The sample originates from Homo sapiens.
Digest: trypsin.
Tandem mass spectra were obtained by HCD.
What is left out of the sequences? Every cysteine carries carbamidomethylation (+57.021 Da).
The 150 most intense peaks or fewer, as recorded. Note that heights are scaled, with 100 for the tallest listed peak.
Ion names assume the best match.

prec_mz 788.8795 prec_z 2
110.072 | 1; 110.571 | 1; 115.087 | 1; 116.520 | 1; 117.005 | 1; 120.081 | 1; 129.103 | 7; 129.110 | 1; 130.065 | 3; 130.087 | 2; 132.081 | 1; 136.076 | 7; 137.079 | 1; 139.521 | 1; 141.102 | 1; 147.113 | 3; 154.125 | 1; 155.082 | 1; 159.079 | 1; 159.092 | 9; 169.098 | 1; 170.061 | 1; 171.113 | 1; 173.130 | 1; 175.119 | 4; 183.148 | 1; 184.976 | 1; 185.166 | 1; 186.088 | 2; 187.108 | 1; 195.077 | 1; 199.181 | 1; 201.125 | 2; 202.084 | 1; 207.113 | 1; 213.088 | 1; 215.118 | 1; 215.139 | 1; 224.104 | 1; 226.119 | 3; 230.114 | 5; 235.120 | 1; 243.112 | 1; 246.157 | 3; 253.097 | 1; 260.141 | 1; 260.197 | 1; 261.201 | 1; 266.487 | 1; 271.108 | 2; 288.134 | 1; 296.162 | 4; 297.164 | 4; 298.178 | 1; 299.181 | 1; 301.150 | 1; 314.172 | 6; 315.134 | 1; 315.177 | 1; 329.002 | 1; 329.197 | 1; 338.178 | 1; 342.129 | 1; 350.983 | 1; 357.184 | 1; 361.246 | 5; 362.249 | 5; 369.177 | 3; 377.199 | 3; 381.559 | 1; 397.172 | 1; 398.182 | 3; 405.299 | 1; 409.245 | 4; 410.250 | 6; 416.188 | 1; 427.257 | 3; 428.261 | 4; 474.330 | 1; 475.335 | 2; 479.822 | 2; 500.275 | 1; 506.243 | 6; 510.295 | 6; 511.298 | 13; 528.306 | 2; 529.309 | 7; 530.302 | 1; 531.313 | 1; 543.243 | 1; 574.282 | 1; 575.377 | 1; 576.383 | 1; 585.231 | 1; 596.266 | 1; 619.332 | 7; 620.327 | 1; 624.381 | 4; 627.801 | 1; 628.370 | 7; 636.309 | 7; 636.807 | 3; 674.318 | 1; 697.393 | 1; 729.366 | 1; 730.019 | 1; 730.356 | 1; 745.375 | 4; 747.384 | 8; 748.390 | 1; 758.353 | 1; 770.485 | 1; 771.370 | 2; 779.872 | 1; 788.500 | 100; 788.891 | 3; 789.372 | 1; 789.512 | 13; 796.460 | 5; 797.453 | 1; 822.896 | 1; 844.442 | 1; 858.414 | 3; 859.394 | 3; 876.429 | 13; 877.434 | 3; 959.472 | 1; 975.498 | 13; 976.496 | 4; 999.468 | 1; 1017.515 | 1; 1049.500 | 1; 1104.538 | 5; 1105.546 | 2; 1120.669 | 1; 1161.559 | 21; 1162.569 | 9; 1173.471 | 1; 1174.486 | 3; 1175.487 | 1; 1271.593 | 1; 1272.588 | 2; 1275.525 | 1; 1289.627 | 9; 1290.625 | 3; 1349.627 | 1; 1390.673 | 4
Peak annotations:
- 175.119: y1
- 246.157: y2
- 377.199: y3
- 506.243: y4
- 619.332: y5
- 747.384: y6
- 876.429: y7
- 975.498: y8
- 1104.538: y9
- 1161.559: y10
- 1289.627: y11
- 1390.673: y12
- 288.134: b2
- 416.188: b3
- 729.366: y6-18
- 730.356: y6-17
- 858.414: y7-18
- 859.394: y7-17
- 1271.593: y11-18
- 1272.588: y11-17
- 636.309: y11-18(2+)
- 398.182: b3-18
- 585.231: b5-17
- 260.141: a2
- 779.872: p-18(2+)
- 186.088: internal QG
- 230.114: internal TQ
- 315.134: internal QGE
- 159.092: imm W
- 636.807: y11-18(2+) M+1
- 748.390: y6 M+1
- 877.434: y7 M+1
- 976.496: y8 M+1
- 1105.546: y9 M+1
- 1162.569: y10 M+1
- 1290.625: y11 M+1
Top hit: WTQGEVEQLEMAR
Confidence: firm
Could also be: none
Elemental formula: C67H105N19O23S | Calculated monoisotopic mass: 1575.7351 Da | Explained intensity: 34% | Bond coverage: 12 of 12 | Species: Homo sapiens | Observed mass: 1575.744 Da | Residues the ladder does not order: none